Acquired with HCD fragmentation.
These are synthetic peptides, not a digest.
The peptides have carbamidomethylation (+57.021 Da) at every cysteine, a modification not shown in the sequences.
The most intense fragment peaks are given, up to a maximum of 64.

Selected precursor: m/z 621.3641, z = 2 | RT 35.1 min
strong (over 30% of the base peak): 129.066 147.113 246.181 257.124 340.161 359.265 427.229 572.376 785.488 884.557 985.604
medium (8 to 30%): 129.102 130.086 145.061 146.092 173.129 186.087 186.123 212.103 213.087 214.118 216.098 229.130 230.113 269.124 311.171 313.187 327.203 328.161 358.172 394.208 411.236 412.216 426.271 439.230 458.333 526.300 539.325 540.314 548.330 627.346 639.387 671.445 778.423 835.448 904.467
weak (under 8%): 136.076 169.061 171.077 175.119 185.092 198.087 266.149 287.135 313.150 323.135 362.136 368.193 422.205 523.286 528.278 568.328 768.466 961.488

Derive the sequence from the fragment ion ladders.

Precursor m/z 621.3641, charge 2+, neutral mass 1240.714 Da.

y fragments, read from the C-terminus, starting with one water and one proton (19.018):
y1 147.113: +128.095 = K
y2 246.181: +99.068 = V
y3 359.265: +113.084 = L/I
y4 458.333: +99.068 = V
y5 572.376: +114.043 = N
y6 671.445: +99.069 = V
y7 785.488: +114.043 = N
y8 884.557: +99.069 = V
y9 985.604: +101.047 = T
Final y -> MH+: 256.12 = maybe Q + Q

b series, N-terminal end first, starting from the mass of a proton (1.007):
b(n) 129.066: +128.059 = a mass that would fit Q, or A + G
b(n) 257.124: +128.058 = Q
b(n) 358.172: +101.048 = T

Sequence with mass gaps: <128.059>QTVNVNVLVK. L = Leu or Ile.

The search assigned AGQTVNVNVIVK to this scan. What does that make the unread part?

Gap 128.059 -> AG (128.059)
Peptide mass: 1240.714 Da (calculated).

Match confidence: near certain, 99%
Explained peaks:
* 785.49 = y7
* 985.60 = y9
* 884.56 = y8
* 427.23 = int VNVN
* 572.38 = y5
* 340.16 = b4-H2O
* 257.12 = b3
* 246.18 = y2
* 129.07 = b2
* 359.27 = y3
* 147.11 = y1
* 671.45 = y6
* 214.12 = int VN
* 186.09 = int GQ
* 358.17 = b4
* 548.33 = y10-H2O++
* 439.23 = b5-H2O
* 212.10 = int QT-H2O
* 328.16 = int NVN
* 458.33 = y4
* 269.12 = int GQT-H2O
* 130.09 = y1-NH3
* 327.20 = int NVI
* 313.19 = int VNV
* 129.10 = y1-H2O
* 426.27 = int VNVI
* 229.13 = a3
* 230.11 = int QT
* 186.12 = int VN-CO
* 768.47 = y7-NH3
* 287.14 = int GQT